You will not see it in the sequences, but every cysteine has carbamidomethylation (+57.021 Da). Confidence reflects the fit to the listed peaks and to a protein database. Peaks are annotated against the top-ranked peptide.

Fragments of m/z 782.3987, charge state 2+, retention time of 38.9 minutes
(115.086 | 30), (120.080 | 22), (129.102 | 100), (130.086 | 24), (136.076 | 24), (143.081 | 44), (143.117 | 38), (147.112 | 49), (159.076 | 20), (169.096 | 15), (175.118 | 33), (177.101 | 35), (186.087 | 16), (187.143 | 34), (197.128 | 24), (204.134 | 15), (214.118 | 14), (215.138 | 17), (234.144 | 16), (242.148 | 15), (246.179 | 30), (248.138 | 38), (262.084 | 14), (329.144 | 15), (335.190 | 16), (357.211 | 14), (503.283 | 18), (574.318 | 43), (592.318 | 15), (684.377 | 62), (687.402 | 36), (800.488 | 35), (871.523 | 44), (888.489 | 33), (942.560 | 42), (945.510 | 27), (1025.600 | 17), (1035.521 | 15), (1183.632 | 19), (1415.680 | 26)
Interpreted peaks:
  147.112 y1 +K
  246.179 y2 +V
  503.283 y4 +QE
  574.318 y5 +A
  687.402 y6 +L
  800.488 y7 +L
  871.523 y8 +A
  942.560 y9 +A
  143.081 b2 +AA
  214.118 b3 +A
  129.102 y1-H2O
  130.086 y1-NH3
  357.211 y3-H2O
  1025.600 y10-CH4SO
  115.086 a2
  329.144 int AQE
Hits:
1. AAANM[+15.9949]M[+15.9949]AALLAQEVK | 0.99
PTMs: oxidation on M5 and oxidation on M6; Calculated mass: 1562.7797 Da; Precursor error: +2.0 ppm; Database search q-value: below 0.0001; From protein: Short-chain dehydrogenase (PTTT1_LOCUS43901, A0A8J9SCX4); Protein's organism: Phaeodactylum tricornutum; Measured neutral mass: 1562.783 Da; Stretches of unproven order: N4-M6, Q12-E13

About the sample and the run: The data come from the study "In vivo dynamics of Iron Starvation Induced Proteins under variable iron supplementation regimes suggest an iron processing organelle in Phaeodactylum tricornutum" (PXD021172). Taxon: Phaeodactylum tricornutum. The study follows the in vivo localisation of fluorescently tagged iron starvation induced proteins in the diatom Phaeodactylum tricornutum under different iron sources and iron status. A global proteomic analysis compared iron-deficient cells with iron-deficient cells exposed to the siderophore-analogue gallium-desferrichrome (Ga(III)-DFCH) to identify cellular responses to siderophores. The protease here was trypsin. Instrument for these spectra: Q Exactive Plus.